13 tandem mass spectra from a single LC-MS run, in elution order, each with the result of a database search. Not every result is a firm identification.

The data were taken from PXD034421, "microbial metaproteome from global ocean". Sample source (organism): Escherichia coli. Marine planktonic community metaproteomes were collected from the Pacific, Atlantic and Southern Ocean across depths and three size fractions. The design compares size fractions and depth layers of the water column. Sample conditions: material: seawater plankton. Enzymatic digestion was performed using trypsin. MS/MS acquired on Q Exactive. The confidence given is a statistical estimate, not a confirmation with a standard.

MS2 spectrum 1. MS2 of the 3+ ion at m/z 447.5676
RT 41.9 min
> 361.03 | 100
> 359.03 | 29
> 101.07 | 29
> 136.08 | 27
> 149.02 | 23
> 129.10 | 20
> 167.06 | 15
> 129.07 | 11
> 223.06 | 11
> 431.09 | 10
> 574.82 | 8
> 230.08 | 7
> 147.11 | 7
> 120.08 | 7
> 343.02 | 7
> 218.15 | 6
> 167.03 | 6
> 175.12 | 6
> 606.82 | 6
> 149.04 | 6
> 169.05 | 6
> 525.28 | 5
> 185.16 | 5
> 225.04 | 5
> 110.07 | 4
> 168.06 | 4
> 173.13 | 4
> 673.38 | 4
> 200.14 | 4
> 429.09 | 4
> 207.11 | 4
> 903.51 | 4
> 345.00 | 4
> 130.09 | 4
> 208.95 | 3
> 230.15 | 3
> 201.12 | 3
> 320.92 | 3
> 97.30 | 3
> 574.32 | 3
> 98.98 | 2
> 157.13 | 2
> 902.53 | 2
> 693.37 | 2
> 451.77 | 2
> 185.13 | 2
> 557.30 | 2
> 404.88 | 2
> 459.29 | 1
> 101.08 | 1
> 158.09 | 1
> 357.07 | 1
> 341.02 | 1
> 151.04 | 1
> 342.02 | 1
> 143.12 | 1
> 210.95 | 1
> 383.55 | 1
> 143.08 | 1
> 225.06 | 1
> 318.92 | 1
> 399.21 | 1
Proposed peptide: GAYM[+15.9949]TKVDLQAK, 99%
Mods: oxidation on M4 | Backbone bonds with an ion: 8 of 11 | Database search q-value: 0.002 | Protein's organism: Homo sapiens
Fragment assignments: a2 101.07; b2 129.07; y1-18 129.10; y1-17 130.09; immonium Y 136.08; y1 147.11; y2-18 200.14; y2-17 201.12; y2 218.15; y4(2+) 230.15; y10(3+) 404.88; y8(2+) 451.77; y4 459.29; y9(2+) 525.28; y5 574.32; y10-64(2+) 574.82; y10(2+) 606.82; y6 673.38; y8 902.53

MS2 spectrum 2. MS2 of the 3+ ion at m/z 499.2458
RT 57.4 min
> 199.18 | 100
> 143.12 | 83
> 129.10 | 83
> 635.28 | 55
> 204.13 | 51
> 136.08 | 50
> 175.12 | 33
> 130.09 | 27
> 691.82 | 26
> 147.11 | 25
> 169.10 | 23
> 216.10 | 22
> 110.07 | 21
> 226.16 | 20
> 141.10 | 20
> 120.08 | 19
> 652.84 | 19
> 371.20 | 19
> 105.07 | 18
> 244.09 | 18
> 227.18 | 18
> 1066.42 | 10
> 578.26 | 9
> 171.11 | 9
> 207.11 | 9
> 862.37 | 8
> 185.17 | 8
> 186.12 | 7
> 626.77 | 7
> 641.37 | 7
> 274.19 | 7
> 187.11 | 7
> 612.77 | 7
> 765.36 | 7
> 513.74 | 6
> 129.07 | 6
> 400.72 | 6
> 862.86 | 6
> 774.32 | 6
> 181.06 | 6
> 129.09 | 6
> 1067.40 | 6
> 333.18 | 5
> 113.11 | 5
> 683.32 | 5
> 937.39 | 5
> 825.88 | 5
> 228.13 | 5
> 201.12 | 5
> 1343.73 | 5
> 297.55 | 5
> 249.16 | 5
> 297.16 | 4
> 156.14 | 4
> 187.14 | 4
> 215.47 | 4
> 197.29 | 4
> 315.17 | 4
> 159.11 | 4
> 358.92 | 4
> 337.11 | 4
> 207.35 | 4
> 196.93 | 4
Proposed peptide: ILNEMRDQYE[+57.0215]K, 70%
Fragment assignments: y1-18 129.10; y1-17 130.09; immonium Y 136.08; y1 147.11; a2 199.18; b2 227.18; y2-18 315.17; y2 333.18; y7(2+) 513.74; y8(2+) 578.26; y9-17(2+) 626.77; y9(2+) 635.28; y10-17(2+) 683.32; y10(2+) 691.82

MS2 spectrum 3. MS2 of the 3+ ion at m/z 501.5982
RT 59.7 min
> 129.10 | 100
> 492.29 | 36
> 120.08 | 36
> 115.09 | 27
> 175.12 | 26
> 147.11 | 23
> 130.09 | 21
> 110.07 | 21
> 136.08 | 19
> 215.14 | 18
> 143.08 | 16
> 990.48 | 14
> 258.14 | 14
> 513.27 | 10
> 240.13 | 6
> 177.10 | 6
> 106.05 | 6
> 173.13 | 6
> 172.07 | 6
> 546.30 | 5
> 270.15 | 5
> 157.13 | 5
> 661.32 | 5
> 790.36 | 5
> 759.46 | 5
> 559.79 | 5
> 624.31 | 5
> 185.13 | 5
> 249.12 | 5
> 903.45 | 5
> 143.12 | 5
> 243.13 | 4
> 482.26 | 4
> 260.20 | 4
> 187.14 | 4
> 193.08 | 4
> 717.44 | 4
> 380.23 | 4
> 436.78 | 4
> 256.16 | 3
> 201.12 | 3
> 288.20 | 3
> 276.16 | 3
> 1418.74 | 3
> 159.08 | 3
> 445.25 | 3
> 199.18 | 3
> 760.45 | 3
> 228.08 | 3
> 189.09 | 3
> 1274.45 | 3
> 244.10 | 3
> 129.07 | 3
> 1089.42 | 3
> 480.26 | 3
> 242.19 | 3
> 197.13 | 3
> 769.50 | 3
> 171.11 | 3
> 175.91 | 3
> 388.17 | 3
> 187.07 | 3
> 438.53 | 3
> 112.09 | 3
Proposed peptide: AALEKSLEDTK[+27.9949]NR, 85%
Mods: formylation on K11 | Backbone bonds with an ion: 10 of 12 | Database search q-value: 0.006 | Protein's organism: Homo sapiens
Fragment assignments: immonium R-17 112.09; a2 115.09; b2 143.08; y1 175.12; b3 256.16; y3 445.25; y4 546.30; y9(2+) 559.79; y10(2+) 624.31; y5 661.32; y6 790.36; y7 903.45; y8 990.48

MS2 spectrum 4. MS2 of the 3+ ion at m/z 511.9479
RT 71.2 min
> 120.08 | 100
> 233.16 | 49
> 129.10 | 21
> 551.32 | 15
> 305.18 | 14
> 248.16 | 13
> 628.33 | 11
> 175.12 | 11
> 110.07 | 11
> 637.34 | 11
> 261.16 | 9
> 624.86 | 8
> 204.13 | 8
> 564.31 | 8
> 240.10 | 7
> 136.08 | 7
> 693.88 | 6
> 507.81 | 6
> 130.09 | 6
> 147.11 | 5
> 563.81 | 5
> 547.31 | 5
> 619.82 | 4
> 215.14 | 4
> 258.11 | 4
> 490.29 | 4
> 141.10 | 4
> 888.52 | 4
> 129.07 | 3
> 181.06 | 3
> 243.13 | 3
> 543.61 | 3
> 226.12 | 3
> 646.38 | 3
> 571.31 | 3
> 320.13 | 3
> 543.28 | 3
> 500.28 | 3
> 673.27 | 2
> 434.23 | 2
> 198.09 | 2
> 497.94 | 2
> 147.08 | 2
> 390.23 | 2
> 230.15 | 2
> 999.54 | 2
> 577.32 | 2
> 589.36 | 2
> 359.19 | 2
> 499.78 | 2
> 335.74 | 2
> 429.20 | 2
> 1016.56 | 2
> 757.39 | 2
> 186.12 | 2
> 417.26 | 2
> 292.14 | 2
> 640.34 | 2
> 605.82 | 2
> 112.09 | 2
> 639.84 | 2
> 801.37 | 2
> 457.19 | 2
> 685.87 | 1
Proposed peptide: FLEQQNK[+57.0215]VLETK, 50%; else FLEQQNKVLE[+57.0215]TK, 20%
Localization is not certain.
Fragment assignments for the first candidate: immonium F 120.08; y1-18 129.10; y1-17 130.09; y1 147.11; y2-18 230.15; a2 233.16; int. EQ-18 240.10; y2 248.16; int. EQ 258.11; b2 261.16; y3-18 359.19; y4 490.29; y8-18(2+) 499.78; y8-17(2+) 500.28; y9-18(2+) 563.81; y9-17(2+) 564.31; y5 589.36; y10-18(2+) 628.33; y10(2+) 637.34; y11(2+) 693.88; y7 888.52; y8-17 999.54; y8 1016.56

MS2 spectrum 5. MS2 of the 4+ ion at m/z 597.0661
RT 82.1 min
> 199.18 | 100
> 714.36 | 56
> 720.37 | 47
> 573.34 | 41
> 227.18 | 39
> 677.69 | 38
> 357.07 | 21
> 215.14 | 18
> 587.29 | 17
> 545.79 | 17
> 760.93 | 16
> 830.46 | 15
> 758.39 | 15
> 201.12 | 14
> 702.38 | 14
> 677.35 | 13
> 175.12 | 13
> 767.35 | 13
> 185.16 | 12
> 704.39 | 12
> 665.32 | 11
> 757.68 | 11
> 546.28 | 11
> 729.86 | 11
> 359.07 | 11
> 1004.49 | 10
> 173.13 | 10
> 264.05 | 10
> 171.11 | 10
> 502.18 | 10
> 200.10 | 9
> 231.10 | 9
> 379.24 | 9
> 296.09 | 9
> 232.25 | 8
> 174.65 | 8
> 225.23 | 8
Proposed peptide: LLEGEDAHLTQYK[+57.0215]KEPVTTR, 35%
Fragment assignments: int. VT-28 173.13; y1 175.12; a2 199.18; int. VT 201.12; int. LT 215.14; b2 227.18; y5 573.34; y17(3+) 677.35; y6 702.38; y11(2+) 704.39; y18(3+) 720.37; y12(2+) 760.93

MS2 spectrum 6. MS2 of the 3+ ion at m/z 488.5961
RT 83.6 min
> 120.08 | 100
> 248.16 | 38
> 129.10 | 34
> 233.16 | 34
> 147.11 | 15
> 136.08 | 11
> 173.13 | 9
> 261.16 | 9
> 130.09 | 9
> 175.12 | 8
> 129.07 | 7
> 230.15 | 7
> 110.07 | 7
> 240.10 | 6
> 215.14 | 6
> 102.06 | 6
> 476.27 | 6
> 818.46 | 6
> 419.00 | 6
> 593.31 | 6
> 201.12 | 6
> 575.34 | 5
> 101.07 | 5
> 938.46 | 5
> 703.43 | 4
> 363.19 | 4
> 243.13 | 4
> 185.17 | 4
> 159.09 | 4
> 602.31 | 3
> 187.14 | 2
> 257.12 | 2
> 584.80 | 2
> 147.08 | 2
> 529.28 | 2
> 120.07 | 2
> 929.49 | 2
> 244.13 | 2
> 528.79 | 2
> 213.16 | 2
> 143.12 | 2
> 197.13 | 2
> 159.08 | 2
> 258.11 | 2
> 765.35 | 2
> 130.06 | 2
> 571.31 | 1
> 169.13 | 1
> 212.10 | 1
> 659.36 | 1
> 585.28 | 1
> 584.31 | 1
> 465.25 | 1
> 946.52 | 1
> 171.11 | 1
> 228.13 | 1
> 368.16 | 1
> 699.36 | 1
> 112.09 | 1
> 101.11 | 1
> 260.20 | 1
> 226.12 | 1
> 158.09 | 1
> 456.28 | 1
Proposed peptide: FLEQQN[+0.9840]KVLDTK, 95%
Mods: deamidation on N6 | Backbone bonds with an ion: 9 of 11 | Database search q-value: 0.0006
Fragment assignments: immonium Q 101.07; immonium K 101.11; immonium E 102.06; immonium F 120.08; y1-18 129.10; y1-17 130.09; y1 147.11; int. VL-28 185.17; int. VL 213.16; int. LE-28 215.14; y2-18 230.15; a2 233.16; int. EQ-18 240.10; int. LE 243.13; int. N[+0.9840]K 244.13; y2 248.16; int. QQ 257.12; int. EQ 258.11; b2 261.16; y3 363.19; int. N[+0.9840]KVL 456.28; y8-17(2+) 465.25; y4 476.27; y9-17(2+) 529.28; y5 575.34; y10-18(2+) 593.31; y10(2+) 602.31; y6 703.43; y7 818.46; y8-17 929.49; y8 946.52

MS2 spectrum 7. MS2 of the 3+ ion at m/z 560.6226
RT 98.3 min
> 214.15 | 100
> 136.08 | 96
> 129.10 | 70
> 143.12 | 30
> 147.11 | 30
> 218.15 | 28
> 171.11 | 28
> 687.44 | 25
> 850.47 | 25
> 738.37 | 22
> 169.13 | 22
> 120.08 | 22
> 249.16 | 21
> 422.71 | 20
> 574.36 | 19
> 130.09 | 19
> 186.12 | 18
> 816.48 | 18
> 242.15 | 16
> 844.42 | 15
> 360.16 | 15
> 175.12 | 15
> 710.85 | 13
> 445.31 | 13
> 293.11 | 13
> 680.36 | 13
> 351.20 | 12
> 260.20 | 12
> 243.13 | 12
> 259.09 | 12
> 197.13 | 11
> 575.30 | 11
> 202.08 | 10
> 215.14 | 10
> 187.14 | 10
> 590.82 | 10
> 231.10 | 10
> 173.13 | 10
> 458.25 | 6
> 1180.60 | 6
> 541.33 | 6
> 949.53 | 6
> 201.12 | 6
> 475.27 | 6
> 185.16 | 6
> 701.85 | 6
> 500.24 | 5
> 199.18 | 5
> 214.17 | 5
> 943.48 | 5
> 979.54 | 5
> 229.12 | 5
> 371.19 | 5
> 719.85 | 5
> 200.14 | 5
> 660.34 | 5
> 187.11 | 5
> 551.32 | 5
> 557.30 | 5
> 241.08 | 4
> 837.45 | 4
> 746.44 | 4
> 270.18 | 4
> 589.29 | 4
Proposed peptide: [+57.0215]-ALEESNYELEGKIK, 70%
Fragment assignments: y1-18 129.10; y1-17 130.09; immonium Y 136.08; y1 147.11; int. GK 186.12; int. SN 202.08; a2 214.15; int. LE-28 215.14; int. EE-28 231.10; int. EE-18 241.08; b2 242.15; int. LE 243.13; int. EE 259.09; y2 260.20; int. YE 293.11; b3 371.19; y4 445.31; b4 500.24; y5 574.36; y10(2+) 590.82; y6 687.44; y12-18(2+) 710.85; y12(2+) 719.85; y7 816.48; y8 979.54

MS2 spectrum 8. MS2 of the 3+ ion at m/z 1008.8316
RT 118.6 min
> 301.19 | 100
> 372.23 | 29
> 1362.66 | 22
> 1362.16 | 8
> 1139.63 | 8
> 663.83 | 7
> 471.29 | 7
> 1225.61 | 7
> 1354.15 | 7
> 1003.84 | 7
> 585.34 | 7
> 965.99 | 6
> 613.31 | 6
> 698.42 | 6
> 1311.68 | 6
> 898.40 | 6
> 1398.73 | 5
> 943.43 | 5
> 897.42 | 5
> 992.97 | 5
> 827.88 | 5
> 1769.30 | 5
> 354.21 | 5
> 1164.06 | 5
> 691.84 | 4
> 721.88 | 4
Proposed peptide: KNHKEEMSQLTGQNSGDVNVEINVAPGK isolated at M+1, 35%; else KNHKEEMSQLTGQN[+0.9840]SGDVNVEINVAPGK, 35%; else KNHKEEMSQLTGQ[+0.9840]NSGDVNVEINVAPGK, 20%
Protein's organism: Homo sapiens
Fragment assignments for the first candidate: y3 301.19; y4-18 354.21; y4 372.23; y5 471.29; y6 585.34; b10(2+) 613.31; b11(2+) 663.83; y7 698.42; b7 897.42; y11 1139.63; b10 1225.61; y13 1311.68; b25(2+) 1362.16; b25(2+) iso1 1362.66; y14 1398.73

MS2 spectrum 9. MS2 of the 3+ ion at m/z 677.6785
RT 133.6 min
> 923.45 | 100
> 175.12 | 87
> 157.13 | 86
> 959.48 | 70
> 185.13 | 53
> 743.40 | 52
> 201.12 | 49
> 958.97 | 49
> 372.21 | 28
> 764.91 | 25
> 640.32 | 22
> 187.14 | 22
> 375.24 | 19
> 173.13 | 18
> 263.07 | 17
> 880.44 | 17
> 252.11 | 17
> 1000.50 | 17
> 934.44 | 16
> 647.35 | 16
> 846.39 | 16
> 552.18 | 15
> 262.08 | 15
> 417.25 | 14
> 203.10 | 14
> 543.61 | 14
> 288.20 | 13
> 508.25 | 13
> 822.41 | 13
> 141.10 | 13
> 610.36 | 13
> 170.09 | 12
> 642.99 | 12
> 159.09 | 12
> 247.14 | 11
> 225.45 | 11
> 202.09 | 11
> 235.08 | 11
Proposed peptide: LASDDFRTKYETEVSLR isolated at M+1, 90%
Mods: none | Backbone bonds with an ion: 6 of 16 | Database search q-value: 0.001
Fragment assignments: a2 157.13; int. SL-28 173.13; y1 175.12; b2 185.13; int. SL 201.12; y2 288.20; y3 375.24; y12(2+) 764.91; y15(2+) 923.45; y16(2+) 958.97; y16(2+) iso1 959.48

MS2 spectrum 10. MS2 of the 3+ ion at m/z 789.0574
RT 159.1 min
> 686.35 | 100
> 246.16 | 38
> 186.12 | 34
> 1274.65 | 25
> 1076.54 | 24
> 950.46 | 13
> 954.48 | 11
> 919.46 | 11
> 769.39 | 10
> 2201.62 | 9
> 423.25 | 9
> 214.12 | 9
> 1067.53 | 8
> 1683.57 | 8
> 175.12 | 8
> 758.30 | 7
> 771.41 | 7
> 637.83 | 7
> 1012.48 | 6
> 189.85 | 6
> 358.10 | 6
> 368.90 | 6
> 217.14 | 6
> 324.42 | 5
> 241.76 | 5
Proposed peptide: NVQDAIADAEQRGEHALK[+58.0055]DAR, 30%
Fragment assignments: y1 175.12; a2 186.12; b2 214.12; y2 246.16; y16(2+) 919.46; y18(2+) 1012.48; y19-18(2+) 1067.53; y19(2+) 1076.54

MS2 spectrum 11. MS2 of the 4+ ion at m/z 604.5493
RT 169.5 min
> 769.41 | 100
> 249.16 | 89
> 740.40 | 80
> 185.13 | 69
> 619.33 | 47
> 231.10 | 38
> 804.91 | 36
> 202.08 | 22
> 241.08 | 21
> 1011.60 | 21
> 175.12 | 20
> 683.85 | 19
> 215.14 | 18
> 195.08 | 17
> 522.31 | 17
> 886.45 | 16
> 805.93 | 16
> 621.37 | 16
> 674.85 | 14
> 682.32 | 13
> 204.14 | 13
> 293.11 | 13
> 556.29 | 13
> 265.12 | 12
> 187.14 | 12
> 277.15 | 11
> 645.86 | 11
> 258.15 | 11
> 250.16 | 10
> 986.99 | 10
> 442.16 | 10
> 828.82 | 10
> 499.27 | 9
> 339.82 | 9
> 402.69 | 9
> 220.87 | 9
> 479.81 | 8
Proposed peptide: ALEESNYELEGKIK[+57.0215]EWYEK, 15%; else ALEESNYELEGK[+57.0215]IKEWYEK, 10%; else ALEESNYELEGKIKEWYEK[+57.0215], 5%
Localization is not certain.
Fragment assignments for the first candidate: b2 185.13; y2-18 258.15; y9(2+) 619.33; y10-18(2+) 674.85; b12(2+) 682.32; y10(2+) 683.85; y11(2+) 740.40; y12(2+) 804.91; y13(2+) 886.45; y15(2+) 986.99

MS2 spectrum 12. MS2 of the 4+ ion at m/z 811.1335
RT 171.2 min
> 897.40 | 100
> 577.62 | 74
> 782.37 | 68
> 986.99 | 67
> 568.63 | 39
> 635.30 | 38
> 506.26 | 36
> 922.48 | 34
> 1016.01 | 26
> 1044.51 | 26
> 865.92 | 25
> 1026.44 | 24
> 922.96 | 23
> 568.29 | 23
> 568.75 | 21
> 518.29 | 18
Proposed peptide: M[+15.9949]RLEK[+58.0055]EIETYHNLLEGGQEDFESSGAGK, 30%
Fragment assignments: y6 506.26; y11-18(2+) 568.75; y7 635.30; y8 782.37; y9 897.40; b14(2+) 922.96; b16(2+) 1016.01; y10 1026.44; b17(2+) 1044.51

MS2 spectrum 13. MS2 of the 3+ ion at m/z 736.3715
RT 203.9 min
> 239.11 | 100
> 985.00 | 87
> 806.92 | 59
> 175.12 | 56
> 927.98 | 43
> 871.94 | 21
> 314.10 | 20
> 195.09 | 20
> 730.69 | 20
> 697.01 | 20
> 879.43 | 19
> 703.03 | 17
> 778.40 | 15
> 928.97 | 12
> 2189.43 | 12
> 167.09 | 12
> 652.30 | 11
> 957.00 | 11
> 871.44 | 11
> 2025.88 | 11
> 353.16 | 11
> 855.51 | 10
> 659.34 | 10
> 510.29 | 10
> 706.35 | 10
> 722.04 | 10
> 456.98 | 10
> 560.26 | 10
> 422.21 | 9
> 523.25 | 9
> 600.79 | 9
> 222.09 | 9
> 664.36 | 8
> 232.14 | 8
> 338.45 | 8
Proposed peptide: THNLE[+57.0215]PYFESFINNLRR, 35%
Fragment assignments: y1 175.12; b2 239.11; b3 353.16; y8(2+) 510.29; b5 652.30; p-17(3+) 730.69; y12(2+) 778.40; y13(2+) 871.44; y13(2+) iso1 871.94; y14(2+) 927.98; y15(2+) 985.00